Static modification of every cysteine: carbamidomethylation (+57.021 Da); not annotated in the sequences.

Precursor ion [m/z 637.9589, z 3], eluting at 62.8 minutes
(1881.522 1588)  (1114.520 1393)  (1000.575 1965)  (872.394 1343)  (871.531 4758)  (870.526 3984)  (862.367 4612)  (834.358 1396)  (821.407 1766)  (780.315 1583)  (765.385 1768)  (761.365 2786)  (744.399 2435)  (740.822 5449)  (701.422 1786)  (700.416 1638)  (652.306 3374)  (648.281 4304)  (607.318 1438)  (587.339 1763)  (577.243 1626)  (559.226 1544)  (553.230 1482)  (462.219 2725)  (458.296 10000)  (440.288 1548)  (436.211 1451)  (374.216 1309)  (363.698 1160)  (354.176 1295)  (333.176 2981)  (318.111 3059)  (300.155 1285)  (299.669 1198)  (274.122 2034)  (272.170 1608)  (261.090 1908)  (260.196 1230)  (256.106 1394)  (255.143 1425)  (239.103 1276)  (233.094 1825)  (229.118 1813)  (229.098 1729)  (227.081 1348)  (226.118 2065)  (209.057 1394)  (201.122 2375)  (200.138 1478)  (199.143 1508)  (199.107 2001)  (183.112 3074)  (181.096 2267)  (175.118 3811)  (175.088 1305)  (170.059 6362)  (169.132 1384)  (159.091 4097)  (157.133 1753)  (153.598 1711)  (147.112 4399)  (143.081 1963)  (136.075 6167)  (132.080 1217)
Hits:
* LDFSSM[Oxidation]TPQQLADEGEK (99%)
Formula: C80H126N20O32S
Calculated mass: 1910.8568 Da
Precursor error: -1.0 ppm
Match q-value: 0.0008
Protein match: Putative dihem cytochrome c (NITMOv2_3642, A0A0K2GGR8)
Residues whose order the peaks leave open: L1-D2, F3-T7, P8-Q10, G15-E16
Labelled peaks: y1 = 147.112, y6 = 648.281, y3 = 333.176, y7 = 761.365, y4 = 462.219, a2 = 201.122, b2 = 229.118, y5 = 577.243, b7-H2O = 780.315, y5-H2O = 559.226, y8-H2O++ = 436.211, y10 = 1114.520, y8-NH3 = 872.394
Likely co-fragmented peptide: AAMEGLLEPTLK [z=2] - b2 = 143.081, y2 = 260.196, b3 = 274.122, y4 = 458.296, y5 = 587.339, y8 = 870.526

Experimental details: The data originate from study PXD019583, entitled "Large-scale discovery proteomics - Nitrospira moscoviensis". In terms of species, the sample is from Nitrospira moscoviensis. Sample conditions: run type: fraction series; strain: M-1; genome: NZ_CP011801.1; material: cells; medium: NOB mineral salts medium with nitrite; setting: membrane bioreactor, steady state; extract: soluble protein fraction, high pH reversed-phase fractionated; fraction: high pH fraction 4. Digested with trypsin. Source instrument: Q Exactive.